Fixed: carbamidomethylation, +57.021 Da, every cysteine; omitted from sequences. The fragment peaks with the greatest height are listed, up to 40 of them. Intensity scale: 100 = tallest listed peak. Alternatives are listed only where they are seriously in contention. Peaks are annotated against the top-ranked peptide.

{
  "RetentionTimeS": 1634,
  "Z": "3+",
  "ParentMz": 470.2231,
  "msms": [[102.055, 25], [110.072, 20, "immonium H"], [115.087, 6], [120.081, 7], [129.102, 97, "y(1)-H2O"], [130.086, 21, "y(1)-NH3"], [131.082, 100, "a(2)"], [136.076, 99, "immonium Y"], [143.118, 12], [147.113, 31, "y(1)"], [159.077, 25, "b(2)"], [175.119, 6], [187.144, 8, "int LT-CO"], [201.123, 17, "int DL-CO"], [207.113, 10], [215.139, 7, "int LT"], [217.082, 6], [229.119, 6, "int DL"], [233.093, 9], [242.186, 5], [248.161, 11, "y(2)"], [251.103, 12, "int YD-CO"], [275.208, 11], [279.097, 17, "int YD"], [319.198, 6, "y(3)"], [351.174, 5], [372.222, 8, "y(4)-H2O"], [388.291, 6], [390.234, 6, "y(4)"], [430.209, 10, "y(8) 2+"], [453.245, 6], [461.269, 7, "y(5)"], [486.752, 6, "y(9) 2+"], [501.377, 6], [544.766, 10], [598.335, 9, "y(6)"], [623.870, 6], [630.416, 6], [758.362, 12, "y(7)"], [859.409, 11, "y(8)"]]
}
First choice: SAYDLTCHAAATK [99%]
Modifications: only the fixed ones
Theoretical neutral mass: 1407.6453 Da
Intensity explained: 79%
Bonds covered: 10 of 12
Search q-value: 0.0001
From protein: glycine--tRNA ligase (PANT1444_LOCUS16944, A0A7S0HU55)
Location: 373-385

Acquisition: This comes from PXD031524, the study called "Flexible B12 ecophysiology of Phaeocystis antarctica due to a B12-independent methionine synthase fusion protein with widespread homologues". Origin (species): Phaeocystis antarctica. Cleaved with trypsin. The instrument used was Q Exactive.